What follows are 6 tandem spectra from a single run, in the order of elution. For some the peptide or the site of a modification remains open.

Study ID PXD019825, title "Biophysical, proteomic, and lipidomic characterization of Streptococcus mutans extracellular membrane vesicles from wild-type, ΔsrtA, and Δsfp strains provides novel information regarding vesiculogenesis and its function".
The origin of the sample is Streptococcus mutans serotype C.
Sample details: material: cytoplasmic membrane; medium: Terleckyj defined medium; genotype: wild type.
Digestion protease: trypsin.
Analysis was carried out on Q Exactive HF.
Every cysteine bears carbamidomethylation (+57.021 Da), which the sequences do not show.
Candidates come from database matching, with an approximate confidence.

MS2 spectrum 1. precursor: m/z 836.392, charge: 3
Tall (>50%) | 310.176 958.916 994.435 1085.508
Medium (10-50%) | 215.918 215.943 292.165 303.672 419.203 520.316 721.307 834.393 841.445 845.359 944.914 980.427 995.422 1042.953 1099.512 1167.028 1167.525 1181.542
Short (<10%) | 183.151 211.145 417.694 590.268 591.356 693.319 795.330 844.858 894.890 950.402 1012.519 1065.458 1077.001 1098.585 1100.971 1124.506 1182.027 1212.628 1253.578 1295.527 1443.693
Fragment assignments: 310.176 (y2 +YK); 520.316 (y4 +PI); 591.356 (y5 +A); 841.445 (y7 +VE[Cation:Na]); 1098.585 (y10 +SAV); 1212.628 (y11 +N); 419.203 (b3 +RFD); 590.268 (b5 +NG); 721.307 (b6 +M); 834.393 (b7 +I); 417.694 (b7^2); 994.435 (b8 +C); 1065.458 (b9 +A); 1295.527 (b11 +TE); 958.916 (b17^2); 1042.953 (b19^2 +AP); 1099.512 (b20^2 +I); 292.165 (y2-H2O); 1167.028 (y21-H2O^2); 1167.525 (y21-NH3^2); 950.402 (b17-NH3^2); 693.319 (a6); 183.151 (int. PI-CO); 211.145 (int. PI)
Rank 1: RFDNGMICATENSAVVEAPIYK plus a sodium ion in place of a proton (+21.982 Da), site not determined, probability 0.90
Precursor neutral mass: 2506.154 Da

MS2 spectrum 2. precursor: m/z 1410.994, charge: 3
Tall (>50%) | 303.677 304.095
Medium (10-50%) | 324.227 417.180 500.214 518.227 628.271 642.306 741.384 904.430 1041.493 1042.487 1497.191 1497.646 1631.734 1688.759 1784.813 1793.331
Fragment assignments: 642.306 (y6); 741.384 (y7 +V); 904.430 (y8 +Y); 1041.493 (y9 +H); 1497.191 (y28^2); 1631.734 (y31^2 +GPD); 1793.331 (y34^2 +PIL); 304.095 (b3 +DMG); 417.180 (b4 +L); 518.227 (b5 +T); 1784.813 (y34-NH3^2); 500.214 (b5-H2O); 628.271 (b6-H2O); 324.227 (int. PIL); 1042.487 (y9+i)
Rank 1: DMGLTQPILGPDGFN[Deamidated]DEKYVEGAGAANTNNVHYVSGYSTK, probability 0.20; DMGLTQPILGPDGFNDEKYVEGAGAAN[Deamidated]TNNVHYVSGYSTK, probability 0.20; DMGLTQPILGPDGFNDEKYVEGAGAANTN[Deamidated]NVHYVSGYSTK, probability 0.20; DMGLTQPILGPDGFNDEKYVEGAGAANTNN[Deamidated]VHYVSGYSTK, probability 0.20; other, probability 0.20
Localization is not certain.
Precursor neutral mass: 4229.960 Da

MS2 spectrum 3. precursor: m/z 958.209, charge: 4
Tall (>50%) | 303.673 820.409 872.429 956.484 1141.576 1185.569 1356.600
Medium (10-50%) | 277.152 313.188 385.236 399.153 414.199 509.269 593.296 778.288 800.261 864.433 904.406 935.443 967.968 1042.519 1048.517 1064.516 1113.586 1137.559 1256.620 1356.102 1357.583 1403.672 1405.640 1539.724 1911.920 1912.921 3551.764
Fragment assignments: 820.409 (y7); 935.443 (y8 +D); 1048.517 (y9 +L); 1185.569 (y10 +H); 593.296 (y10^2); 1256.620 (y11 +A); 1403.672 (y12 +F); 872.429 (y16^2); 1911.920 (y18 +PA); 956.484 (y18^2); 1064.516 (y20^2 +TD); 1356.102 (y25^2); 904.406 (y25^3); 1405.640 (y26^2 +V); 1539.724 (b15); 414.199 (b5-H2O); 277.152 (int. IY); 313.188 (int. IQA); 509.269 (int. PAPATA); 1356.600 (y25^2+i)
Rank 1: GSVTSIQAIYVPADDYTDPAPATAFAHLDSTTNLER, carrying a sodium ion in place of a proton (+21.982 Da) at an undetermined site, probability 0.40; other, probability 0.60
Precursor neutral mass: 3828.807 Da

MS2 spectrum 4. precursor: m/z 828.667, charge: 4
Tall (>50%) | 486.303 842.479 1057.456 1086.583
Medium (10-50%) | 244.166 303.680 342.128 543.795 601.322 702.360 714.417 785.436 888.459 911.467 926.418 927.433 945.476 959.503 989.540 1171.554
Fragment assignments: 244.166 (y2 +PK); 702.360 (y6); 888.459 (y8 +SV); 959.503 (y9 +A); 926.418 (b8); 1057.456 (b9 +M); 342.128 (int. PED)
Rank 1: GLEKGDYYMIITLPEDLSQNAASVLTDEPK with an M+1 precursor, probability 0.55; other, probability 0.45
Precursor neutral mass: 3310.639 Da (M+1 peak)

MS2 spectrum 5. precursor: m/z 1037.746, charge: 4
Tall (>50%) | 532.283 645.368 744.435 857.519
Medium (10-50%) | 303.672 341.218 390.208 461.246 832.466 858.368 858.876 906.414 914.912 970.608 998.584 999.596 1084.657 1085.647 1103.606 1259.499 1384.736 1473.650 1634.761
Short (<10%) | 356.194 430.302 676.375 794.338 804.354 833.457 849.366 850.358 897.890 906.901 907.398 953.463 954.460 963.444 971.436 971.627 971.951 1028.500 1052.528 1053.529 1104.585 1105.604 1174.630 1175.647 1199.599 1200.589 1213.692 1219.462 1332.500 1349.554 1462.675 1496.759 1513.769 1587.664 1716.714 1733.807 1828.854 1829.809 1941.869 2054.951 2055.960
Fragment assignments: 390.208 (y3 +TNR); 461.246 (y4 +A); 532.283 (y5 +A); 645.368 (y6 +I); 744.435 (y7 +V); 857.519 (y8 +I); 970.608 (y9 +I); 1084.657 (y10 +N); 1213.692 (y11 +E); 1384.736 (y13 +GN); 1513.769 (y14 +E); 1259.499 (b13); 1473.650 (b15 +TL); 1587.664 (b16 +N); 794.338 (b16^2); 1716.714 (b17 +Q[Deamidated]); 858.876 (b17^2); 1829.809 (b18 +L); 971.951 (b19^2 +L); 2055.960 (b20 +I); 1028.500 (b20^2); 1496.759 (y14-NH3); 850.358 (b17-NH3^2); 906.414 (b18-H2O^2); 906.901 (b18-NH3^2); 963.444 (b19-NH3^2); 341.218 (int. NII); 907.398 (b18-NH3^2+i)
Rank 1: GAGMGGGNDEREQTLNQ[Deamidated]LLIEMDGFEGNENIIVIAATNR, probability 0.75; GAGMGGGNDEREQTLN[Deamidated]QLLIEMDGFEGNENIIVIAATNR, probability 0.10; other, probability 0.15
Localization is not certain.
Precursor neutral mass: 4146.955 Da

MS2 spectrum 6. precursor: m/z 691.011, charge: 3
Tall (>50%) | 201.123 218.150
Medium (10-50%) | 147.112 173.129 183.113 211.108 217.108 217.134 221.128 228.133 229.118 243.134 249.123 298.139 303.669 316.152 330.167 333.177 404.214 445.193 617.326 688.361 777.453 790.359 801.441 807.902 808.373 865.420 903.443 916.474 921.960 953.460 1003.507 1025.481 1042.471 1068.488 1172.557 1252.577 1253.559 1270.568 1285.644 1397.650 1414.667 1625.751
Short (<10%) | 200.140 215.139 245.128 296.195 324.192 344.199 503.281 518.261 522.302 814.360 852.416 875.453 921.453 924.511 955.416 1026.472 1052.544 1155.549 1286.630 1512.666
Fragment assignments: 147.112 (y1 +K); 218.150 (y2 +A); 333.177 (y3 +D); 404.214 (y4 +A); 503.281 (y5 +V); 617.326 (y6 +N); 688.361 (y7 +A); 801.441 (y8 +L); 916.474 (y9 +D); 1003.507 (y10 +S); 1414.667 (y13 +E[Cation:Na]IF); 807.902 (y15^2 +SL); 865.420 (y16^2 +D); 921.960 (y17^2 +I); 229.118 (b2 +EV); 808.373 (b7); 921.453 (b8 +I); 1155.549 (b10 +FS); 1270.568 (b11 +D); 200.140 (y2-H2O); 316.152 (y3-NH3); 1397.650 (y13-NH3); 211.108 (b2-H2O); 324.192 (b3-H2O); 790.359 (b7-H2O); 903.443 (b8-H2O); 1252.577 (b11-H2O); 201.123 (a2)
Rank 1: EVIDSLEIFSDLANVADAK plus a sodium ion in place of a proton (+21.982 Da), site not determined, probability 0.90
Precursor neutral mass: 2070.011 Da